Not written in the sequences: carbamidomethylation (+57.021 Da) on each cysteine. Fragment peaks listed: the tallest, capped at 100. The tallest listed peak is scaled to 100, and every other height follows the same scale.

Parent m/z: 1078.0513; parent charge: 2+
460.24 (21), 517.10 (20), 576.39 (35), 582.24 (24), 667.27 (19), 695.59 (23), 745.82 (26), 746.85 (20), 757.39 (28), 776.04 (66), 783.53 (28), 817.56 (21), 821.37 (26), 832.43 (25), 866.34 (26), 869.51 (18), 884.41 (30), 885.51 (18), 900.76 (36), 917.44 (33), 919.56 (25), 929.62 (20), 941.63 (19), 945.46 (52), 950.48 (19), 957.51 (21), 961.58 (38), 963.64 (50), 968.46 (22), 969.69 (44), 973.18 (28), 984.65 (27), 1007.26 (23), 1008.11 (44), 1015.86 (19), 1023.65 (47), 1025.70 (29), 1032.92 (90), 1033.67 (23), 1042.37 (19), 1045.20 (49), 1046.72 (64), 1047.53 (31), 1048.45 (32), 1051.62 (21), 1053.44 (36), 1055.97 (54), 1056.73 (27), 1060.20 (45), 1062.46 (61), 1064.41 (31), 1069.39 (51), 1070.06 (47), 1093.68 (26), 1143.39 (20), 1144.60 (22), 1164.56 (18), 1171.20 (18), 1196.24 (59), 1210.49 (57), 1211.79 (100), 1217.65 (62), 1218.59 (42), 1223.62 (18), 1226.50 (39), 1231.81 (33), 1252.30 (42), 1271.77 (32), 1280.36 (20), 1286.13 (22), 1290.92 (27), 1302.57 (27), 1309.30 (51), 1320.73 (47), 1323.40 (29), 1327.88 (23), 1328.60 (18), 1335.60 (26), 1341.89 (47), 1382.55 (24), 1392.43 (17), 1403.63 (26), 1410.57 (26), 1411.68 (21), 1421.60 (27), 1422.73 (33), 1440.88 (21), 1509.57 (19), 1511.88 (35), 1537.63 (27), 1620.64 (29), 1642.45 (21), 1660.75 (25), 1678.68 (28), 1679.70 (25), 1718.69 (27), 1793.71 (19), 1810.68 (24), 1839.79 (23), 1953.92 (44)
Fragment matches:
1210.49 y11
945.46 b9
1069.39 precursor-H2O^2
576.39 y5
1678.68 b16
1421.60 b13
821.37 y8
1403.63 b13-H2O
1410.57 y13
1660.75 b16-H2O
919.56 y17^2
968.46 y9
460.24 y4-NH3
1411.68 y13 iso1
950.48 y9-H2O
Putative peptide: LGFTGLRAEELFSSAVCAAR (prob. 0.90)
Monoisotopic mass: 2154.0892 Da | Precursor error: -0.5 ppm | Backbone bonds with an ion: 8 of 19 | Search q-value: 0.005 | From protein: Chronophin (Pdxp, Q8VD52) | Location: 75-94 | Species: Rattus norvegicus | Order not fixed by the main ion series: L1-F3, T4-R7, A8-E9, E10-L11, S14-A15, C17-R20

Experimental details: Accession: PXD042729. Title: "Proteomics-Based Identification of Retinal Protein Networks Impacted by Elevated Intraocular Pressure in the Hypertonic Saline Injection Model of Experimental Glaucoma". Species of origin: Rattus norvegicus. Conditions of this sample: strain: Brown Norway; material: retina. The protein sample was treated with trypsin for digestion. What were the spectra measured on? LTQ Orbitrap Velos. Fragment masses are of low resolution, good to about 0.5 m/z.